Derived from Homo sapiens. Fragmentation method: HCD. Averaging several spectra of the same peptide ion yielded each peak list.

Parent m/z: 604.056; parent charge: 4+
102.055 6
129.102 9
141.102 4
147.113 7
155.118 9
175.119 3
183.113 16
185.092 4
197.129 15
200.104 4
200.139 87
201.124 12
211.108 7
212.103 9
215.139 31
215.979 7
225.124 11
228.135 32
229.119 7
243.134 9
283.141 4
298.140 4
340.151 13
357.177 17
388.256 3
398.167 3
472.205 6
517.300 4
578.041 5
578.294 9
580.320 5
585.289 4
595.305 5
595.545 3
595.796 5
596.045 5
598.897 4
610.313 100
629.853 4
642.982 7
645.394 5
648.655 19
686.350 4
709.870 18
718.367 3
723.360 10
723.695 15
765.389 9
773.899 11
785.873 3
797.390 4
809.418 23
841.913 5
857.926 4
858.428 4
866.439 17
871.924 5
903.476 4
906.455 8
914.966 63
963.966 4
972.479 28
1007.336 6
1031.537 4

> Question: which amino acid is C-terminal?
Lysine, written K.

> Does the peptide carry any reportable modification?
Yes. The peptide carries the following: carbamidomethylation on C10.

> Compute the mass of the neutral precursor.
Neutral mass = 4 × (m/z − 1.00728) = 2412.195 Da.

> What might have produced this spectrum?
NLEIDPNAQC[Carbamidomethyl]VKQEEKEQIK
Estimated confidence: very high

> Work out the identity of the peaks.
{"147.113": "y1", "388.256": "y3", "517.300": "y4", "645.394": "y5", "903.476": "y7", "1031.537": "y8", "580.320": "y9++", "629.853": "y10++", "709.870": "y11++", "773.899": "y12++", "809.418": "y13++", "866.439": "y14++", "914.966": "y15++", "610.313": "y15+++", "972.479": "y16++", "648.655": "y16+++", "686.350": "y17+++", "228.135": "b2", "357.177": "b3", "585.289": "b5", "129.102": "y1-H2O", "765.389": "y12-NH3++", "857.926": "y14-NH3++", "906.455": "y15-NH3++", "963.966": "y16-NH3++", "211.108": "b2-NH3", "340.151": "b3-NH3", "200.139": "a2", "200.104": "internal AQ", "201.124": "internal ID-CO", "212.103": "internal PN", "215.139": "internal LE-CO", "225.124": "internal LE-H2O", "229.119": "internal ID", "243.134": "internal LE", "283.141": "internal PNA", "398.167": "internal DPNA", "102.055": "E immonium", "858.428": "y14-NH3++ isotope"}

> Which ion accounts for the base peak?
Identity of m/z 610.313: y15+++ - the last 15 residues (PNAQCVKQEEKEQIK), charge 3+.